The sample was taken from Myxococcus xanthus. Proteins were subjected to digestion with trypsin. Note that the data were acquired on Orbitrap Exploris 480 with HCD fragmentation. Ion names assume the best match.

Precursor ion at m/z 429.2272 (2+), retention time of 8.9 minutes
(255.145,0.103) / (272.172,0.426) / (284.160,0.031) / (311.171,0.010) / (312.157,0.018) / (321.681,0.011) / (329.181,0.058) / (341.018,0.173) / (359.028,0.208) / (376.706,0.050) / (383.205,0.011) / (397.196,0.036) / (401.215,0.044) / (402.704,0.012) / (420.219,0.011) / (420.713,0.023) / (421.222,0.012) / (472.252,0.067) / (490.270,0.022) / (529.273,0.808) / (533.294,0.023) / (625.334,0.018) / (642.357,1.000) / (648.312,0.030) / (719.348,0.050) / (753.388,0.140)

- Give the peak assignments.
  255.145 -> y2-NH3+, 272.172 -> y2+, 311.171 -> b3-H2O+, 312.157 -> b3-NH3+, 321.681 -> y6++, 329.181 -> b3+, 376.706 -> y7-H2O++, 383.205 -> y3-H2O+, 401.215 -> y3+, 420.219 -> prec-H2O++, 420.713 -> prec-NH3++, 472.252 -> y4+, 529.273 -> y5+, 625.334 -> y6-NH3+, 642.357 -> y6+, 753.388 -> y7-NH3+

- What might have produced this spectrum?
  SQLGAEPR
Estimated probability: 99%

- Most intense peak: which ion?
  m/z 642.357 is labelled y6+, which refers to the last 6 residues (LGAEPR), charge 1+.

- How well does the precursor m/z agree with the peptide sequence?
  The mass error is -0.5 ppm, as the calculated m/z is 429.2274.